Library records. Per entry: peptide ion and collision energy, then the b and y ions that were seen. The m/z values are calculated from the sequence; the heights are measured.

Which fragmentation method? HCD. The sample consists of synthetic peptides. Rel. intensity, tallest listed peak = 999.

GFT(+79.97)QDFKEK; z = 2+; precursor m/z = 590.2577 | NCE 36
147.113;629 y1
205.097;440 b2
276.155;480 y2
386.111;110 b3
397.706;20 y6 2+
404.250;490 y3
551.319;889 y4
666.346;999 y5
794.404;529 y6

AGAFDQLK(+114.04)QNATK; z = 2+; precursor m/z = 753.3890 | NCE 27
129.066;110 b2
147.113;410 y1
200.103;290 b3
248.160;240 y2
347.171;70 b4
433.241;290 y4
462.198;130 b5
561.299;450 y5
580.307;110 y9 2+
653.841;460 y10 2+
689.360;270 y11 2+
703.341;280 b7
803.437;999 y6
916.521;539 y7
945.479;240 b8
1044.580;360 y8
1073.537;110 b9
1159.607;769 y9
1258.617;110 b11

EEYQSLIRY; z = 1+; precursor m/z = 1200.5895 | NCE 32
259.092;210 b2
338.182;120 y2
422.156;150 b3
451.266;90 y3
550.214;150 b4
564.350;100 y4
637.246;310 b5
651.382;90 y5
750.330;220 b6
779.441;200 y6
863.415;70 b7
942.504;999 y7
1019.516;500 b8
1071.547;360 y8

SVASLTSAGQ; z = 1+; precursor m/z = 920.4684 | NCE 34
147.076;482 y1
187.108;999 b2
204.098;803 y2
258.145;785 b3
275.135;428 y3
345.177;714 b4
362.167;250 y4
458.261;143 b5
463.215;339 y5
559.309;178 b6
576.299;54 y6
646.341;36 b7
663.331;71 y7
717.378;18 b8

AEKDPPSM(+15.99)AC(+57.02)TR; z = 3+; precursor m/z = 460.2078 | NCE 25
175.119;40 y1
201.087;240 b2
218.602;40 y3 2+
276.167;70 y2
319.661;160 b6 2+
327.639;70 y5 2+
363.177;80 b7 2+
419.681;130 y7 2+
436.197;470 y3
436.695;80 b8 2+
444.209;410 b4
468.207;909 y8 2+
507.234;999 y4
525.721;90 y9 2+
541.262;370 b5
589.768;799 y10 2+
654.270;609 y5
741.302;310 y6
838.355;180 y7
935.407;80 y8

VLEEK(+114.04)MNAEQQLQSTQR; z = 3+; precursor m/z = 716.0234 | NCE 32
175.119;170 y1
213.160;460 b2
303.178;100 y2
310.162;10 y5 2+
342.202;100 b3
366.704;10 y6 2+
404.225;150 y3
471.245;20 b4
491.257;699 y4
494.762;10 y8 2+
515.255;20 b8 2+
579.777;10 b9 2+
619.316;999 y5
643.806;10 b10 2+
707.835;20 b11 2+
713.383;60 b5
732.400;829 y6
838.413;50 y13 2+
844.423;90 b6
860.458;529 y7
902.934;20 y14 2+
958.466;60 b7
967.455;30 y15 2+
988.517;400 y8
1029.503;50 b8
1117.560;210 y9
1158.546;60 b9
1188.597;130 y10
1286.604;50 b10
1302.640;200 y11
1433.680;110 y12

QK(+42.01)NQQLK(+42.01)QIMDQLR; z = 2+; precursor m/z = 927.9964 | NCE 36
175.119;430 y1
299.171;400 b2
413.214;140 b3
416.262;999 y3
531.289;330 y4
541.273;140 b4
662.329;509 y5
775.413;480 y6
903.472;470 y7
1073.577;949 y8
1186.661;789 y9
1314.720;410 y10
1556.821;390 y12

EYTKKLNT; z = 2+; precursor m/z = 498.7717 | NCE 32
120.066;473 y1
234.108;242 y2
293.113;263 b2
352.719;294 y6 2+
434.250;452 y7 2+
439.243;999 b7 2+
475.287;610 y4
603.382;431 y5
704.430;852 y6
763.435;158 b6

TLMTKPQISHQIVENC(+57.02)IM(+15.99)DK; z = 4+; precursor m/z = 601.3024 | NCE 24
147.113;20 y1
215.139;240 b2
262.140;10 y2
409.175;40 y3
422.561;20 b11 3+
460.255;20 b12 3+
522.259;40 y4
534.925;30 y13 3+
569.308;20 b10 2+
574.307;10 b15 3+
633.337;30 b11 2+
652.661;30 y16 3+
682.290;30 y5
686.343;90 y17 3+
689.879;20 b12 2+
730.023;999 y18 3+
739.413;10 b13 2+
767.718;80 y19 3+
796.333;40 y6
801.884;20 y13 2+
803.935;30 b14 2+
860.956;20 b15 2+
914.440;120 y15 2+
925.375;50 y7
978.487;10 y16 2+
1024.444;60 y8
1137.528;20 y9

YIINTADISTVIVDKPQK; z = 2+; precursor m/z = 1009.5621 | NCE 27
277.155;930 b2
372.224;586 y3
390.239;207 b3
500.319;689 y4
504.282;103 b4
605.329;138 b5
615.346;344 y5
676.366;103 b6
714.414;517 y6
757.925;138 y14 2+
791.393;448 b7
814.946;413 y15 2+
827.499;551 y7
871.488;964 y16 2+
872.480;276 b16 2+
904.477;172 b8
926.567;241 y8
928.030;69 y17 2+
991.509;138 b9
1027.615;276 y9
1114.647;999 y10
1191.626;69 b11
1227.731;413 y11
1342.758;655 y12
1413.795;517 y13
1514.842;344 y14
1628.885;344 y15
1741.969;138 y16

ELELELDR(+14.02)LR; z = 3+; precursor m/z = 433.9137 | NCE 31
175.119;100 y1
229.664;260 y3 2+
243.134;100 b2
287.177;60 y4 2+
288.203;30 y2
343.719;370 y5 2+
372.177;10 b3
408.240;609 y6 2+
458.320;30 y3
464.782;929 y7 2+
529.304;999 y8 2+
585.846;90 y9 2+

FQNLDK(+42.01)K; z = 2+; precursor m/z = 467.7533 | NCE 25
147.113;40 y1
276.134;430 b2
317.218;240 y2
390.177;70 b3
394.219;80 y6 2+
432.245;150 y3
503.261;20 b4
545.329;140 y4
618.288;30 b5
659.372;999 y5
787.431;100 y6